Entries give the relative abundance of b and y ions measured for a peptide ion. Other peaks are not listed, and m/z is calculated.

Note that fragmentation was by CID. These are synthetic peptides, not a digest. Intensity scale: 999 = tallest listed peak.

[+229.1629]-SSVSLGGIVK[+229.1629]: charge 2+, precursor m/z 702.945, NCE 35
317.202 160 b1
376.276 999 y1
404.234 370 b2
475.344 959 y2
503.303 529 b3
588.428 170 y3
590.335 789 b4
645.450 420 y4
760.440 310 b6
815.555 360 y6
817.462 310 b7
902.587 959 y7
930.546 529 b8
1001.656 200 y8
1029.614 579 b9
1088.688 260 y9

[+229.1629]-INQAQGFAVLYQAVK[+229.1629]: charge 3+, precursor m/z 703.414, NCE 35
376.276 726 y1
419.255 61 y5²⁺
457.297 30 b2
475.344 999 y2
546.381 484 y3
656.393 30 b4
674.440 303 y4
784.451 61 b5
837.503 303 y5
841.473 61 b6
950.587 61 y6
988.541 61 b7
1059.578 91 b8
1158.647 151 b9
1271.731 91 b10

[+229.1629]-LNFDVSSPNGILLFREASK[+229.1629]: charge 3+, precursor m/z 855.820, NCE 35
343.254 151 b1
376.276 81 y1
410.248 10 y5²⁺
457.297 151 b2
463.308 111 y2
483.782 20 y6²⁺
534.345 172 y3
540.324 30 y7²⁺
596.866 50 y8²⁺
604.366 111 b3
653.408 20 y9²⁺
663.387 202 y4
681.919 101 y10²⁺
719.393 999 b4
738.940 20 y11²⁺
787.467 232 y12²⁺
818.461 272 b5
819.489 131 y5
830.983 252 y13²⁺
874.499 222 y14²⁺
905.493 161 b6
924.033 908 y15²⁺
952.036 81 b15²⁺
966.557 50 y6
981.547 404 y16²⁺
992.525 202 b7
1016.557 111 b16²⁺
1052.075 61 b17²⁺
1055.081 303 y17²⁺
1079.641 61 y7
1095.591 71 b18²⁺
1112.102 888 y18²⁺
1192.725 61 y8
1203.621 20 b9
1260.642 61 b10
1362.831 20 y10
1373.726 61 b11
1486.810 40 b12
1573.926 61 y12
1599.894 20 b13
1660.958 20 y13
1746.963 10 b14
1747.990 30 y14
1847.059 10 y15

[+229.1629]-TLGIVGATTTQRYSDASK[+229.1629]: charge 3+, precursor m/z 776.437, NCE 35
331.218 40 b1
376.276 60 y1
444.302 50 b2
463.308 40 y2
501.323 70 b3
534.345 440 y3
614.407 110 b4
642.841 20 y9²⁺
649.372 30 y4
693.365 20 y10²⁺
713.476 80 b5
736.404 70 y5
743.889 90 y11²⁺
807.918 130 y13²⁺
839.970 20 b14²⁺
841.534 50 b7
857.452 140 y14²⁺
897.483 999 b15²⁺
899.467 90 y6
913.994 60 y15²⁺
933.002 30 b16²⁺
942.582 220 b8
976.518 80 b17²⁺
999.047 190 y17²⁺
1043.630 20 b9
1055.568 10 y7
1284.675 10 y9

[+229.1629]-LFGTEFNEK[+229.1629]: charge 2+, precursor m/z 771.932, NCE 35
343.254 390 b1
376.276 889 y1
448.240 20 y5²⁺
490.323 480 b2
505.318 190 y2
547.344 210 b3
600.809 90 y8²⁺
619.361 350 y3
648.392 270 b4
766.430 300 y4
777.434 210 b5
895.472 250 y5
924.503 180 b6
996.520 290 y6
1038.546 180 b7
1053.541 989 y7
1167.588 609 b8
1200.610 999 y8

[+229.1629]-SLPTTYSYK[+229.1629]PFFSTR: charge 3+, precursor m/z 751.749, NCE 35
276.167 10 y2
317.202 177 b1
363.199 31 y3
377.698 31 y6²⁺
430.286 239 b2
510.267 31 y4
527.339 10 b3
556.327 94 y7²⁺
628.387 52 b4
637.858 104 y8²⁺
657.336 42 y5
681.374 146 y9²⁺
729.434 312 b5
754.388 125 y6
762.906 73 y10²⁺
798.956 31 b10²⁺
813.430 73 y11²⁺
863.954 42 y12²⁺
872.490 135 b11²⁺
892.498 62 b6
912.480 999 y13²⁺
946.024 73 b12²⁺
969.022 219 y14²⁺
979.530 62 b7
989.540 83 b13²⁺
1040.064 250 b14²⁺
1111.646 52 y7
1142.593 42 b8
1274.709 31 y8
1361.741 42 y9
1524.805 21 y10

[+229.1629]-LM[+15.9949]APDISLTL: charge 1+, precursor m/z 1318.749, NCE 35
490.290 140 b2
561.327 260 b3
658.380 10 b4
758.429 150 y7
773.406 999 b5
829.467 60 y8
886.491 619 b6
973.523 440 b7
976.502 80 y9
1086.607 749 b8
1187.654 599 b9

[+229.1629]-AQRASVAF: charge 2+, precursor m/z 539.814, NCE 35
166.086 90 y1
237.123 120 y2
301.207 80 b1
328.706 60 b4²⁺
372.222 240 b5²⁺
421.756 400 b6²⁺
429.266 90 b2
457.274 999 b7²⁺
585.367 30 b3
650.362 30 y6
656.404 10 b4
743.436 50 b5
778.421 110 y7
842.505 130 b6
913.542 90 b7

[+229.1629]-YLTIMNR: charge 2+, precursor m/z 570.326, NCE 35
175.119 150 y1
289.162 40 y2
393.234 519 b1
420.202 90 y3
506.318 390 b2
533.286 190 y4
607.365 539 b3
634.334 470 y5
720.449 999 b4
747.418 789 y6
851.490 719 b5
965.533 519 b6

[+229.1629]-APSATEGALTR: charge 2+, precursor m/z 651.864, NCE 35
259.158 40 y5²⁺
276.167 10 y2
301.207 529 b1
389.251 10 y3
398.260 10 b2
460.288 10 y4
485.292 40 b3
501.764 30 y10²⁺
517.309 480 y5
556.329 90 b4
657.377 60 b5
747.400 60 y7
786.419 290 b6
818.437 60 y8
843.441 70 b7
905.469 60 y9
914.478 210 b8
1002.521 999 y10
1027.562 120 b9
1128.610 90 b10

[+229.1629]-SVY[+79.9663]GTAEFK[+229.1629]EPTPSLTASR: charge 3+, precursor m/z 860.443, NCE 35
262.151 10 y2
317.202 90 b1
333.188 20 y3
416.271 60 b2
416.730 20 y8²⁺
434.236 60 y4
529.777 30 y10²⁺
547.320 40 y5
634.352 60 y6
659.300 60 b3
708.406 240 y11²⁺
716.322 60 b4
731.405 360 y7
761.391 320 b9²⁺
781.941 999 y12²⁺
817.369 719 b5
825.913 809 b10²⁺
832.452 230 y8
846.462 210 y13²⁺
874.439 20 b11²⁺
881.980 110 y14²⁺
888.407 40 b6
924.963 80 b12²⁺
929.505 979 y9
932.504 90 y15²⁺
961.015 140 y16²⁺
973.489 40 b13²⁺
1017.449 250 b7
1058.548 310 y10
1073.547 100 b15²⁺
1082.530 180 y17²⁺
1124.071 80 b16²⁺
1132.064 260 y18²⁺
1159.590 50 b17²⁺
1164.518 180 b8
1203.106 230 b18²⁺
1415.806 40 y11
1562.874 70 y12
1650.818 20 b10

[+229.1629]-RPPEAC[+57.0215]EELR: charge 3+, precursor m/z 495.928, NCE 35
175.119 150 y1
209.126 20 y3²⁺
288.203 430 y2
290.692 30 b3²⁺
353.663 30 y5²⁺
355.213 210 b4²⁺
386.271 60 b1
389.182 10 y6²⁺
390.732 40 b5²⁺
417.246 180 y3
453.703 10 y7²⁺
470.747 120 b6²⁺
483.324 10 b2
502.229 20 y8²⁺
535.269 290 b7²⁺
546.288 120 y4
550.756 110 y9²⁺
599.790 999 b8²⁺
656.332 450 b9²⁺
706.319 140 y5
777.356 240 y6
780.457 10 b5
906.399 10 y7
1100.504 20 y9
1198.572 10 b8

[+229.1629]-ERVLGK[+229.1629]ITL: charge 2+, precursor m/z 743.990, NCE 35
359.213 80 b1
515.314 180 b2
564.887 789 y8²⁺
571.377 819 b6²⁺
614.382 270 b3
627.919 659 b7²⁺
678.442 999 b8²⁺
703.492 70 y4
727.466 160 b4
760.513 210 y5
784.488 50 b5
873.597 190 y6
972.665 310 y7
1128.767 60 y8
1141.746 30 b6
1254.830 10 b7

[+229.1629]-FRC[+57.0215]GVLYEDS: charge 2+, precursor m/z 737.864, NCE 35
425.234 20 b5²⁺
481.776 50 b6²⁺
513.183 10 y4
533.340 10 b2
549.748 40 y9²⁺
563.307 80 b7²⁺
626.267 10 y5
627.829 170 b8²⁺
685.342 999 b9²⁺
693.370 10 b3
849.460 30 b5
962.544 40 b6
1098.488 10 y9
1125.608 20 b7